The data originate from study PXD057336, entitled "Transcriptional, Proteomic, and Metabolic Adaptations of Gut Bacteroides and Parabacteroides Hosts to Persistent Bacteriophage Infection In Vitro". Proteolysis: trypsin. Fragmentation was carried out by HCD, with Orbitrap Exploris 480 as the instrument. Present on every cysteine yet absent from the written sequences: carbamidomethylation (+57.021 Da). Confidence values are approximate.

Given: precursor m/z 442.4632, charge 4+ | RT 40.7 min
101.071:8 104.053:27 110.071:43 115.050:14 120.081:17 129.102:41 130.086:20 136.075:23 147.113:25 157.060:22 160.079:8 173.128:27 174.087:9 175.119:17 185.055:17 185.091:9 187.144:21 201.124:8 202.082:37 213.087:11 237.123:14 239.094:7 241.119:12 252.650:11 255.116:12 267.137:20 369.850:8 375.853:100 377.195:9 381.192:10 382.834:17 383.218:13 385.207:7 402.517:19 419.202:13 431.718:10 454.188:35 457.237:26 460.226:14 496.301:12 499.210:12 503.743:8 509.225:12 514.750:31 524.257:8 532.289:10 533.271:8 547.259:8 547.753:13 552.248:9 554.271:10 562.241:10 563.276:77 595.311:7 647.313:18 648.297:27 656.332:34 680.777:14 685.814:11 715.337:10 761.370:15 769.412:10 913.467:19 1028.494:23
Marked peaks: y1 (175.119) | y4 (533.271) | y4^2 (267.137) | y5 (648.297) | y6^2 (381.192) | y7^2 (431.718) | y8^2 (460.226) | b3 (419.202) | b4 (532.289) | b5 (647.313) | b6 (761.370) | b9^2 (503.743) | y10-17^2 (552.248) | imm(F) (120.081)
Top candidate: FRDLDNSGTIDDKDR
How sure: confident
Competing matches: none
Modified residues: none; Theoretical neutral mass: 1765.8231 Da; Matched intensity: 17%; Bonds covered: 10 of 14; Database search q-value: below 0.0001; Organism: Bacteroides intestinalis; Stretches of unproven order: F1-D3, D12-D14
Further peaks fit a co-eluting peptide: SNPDGSICLHAR (3+), giving b2 (202.082) | y3 (383.218) | y4 (496.301) | y5 (656.332) | y6 (769.412) | y8 (913.467) | y9 (1028.494)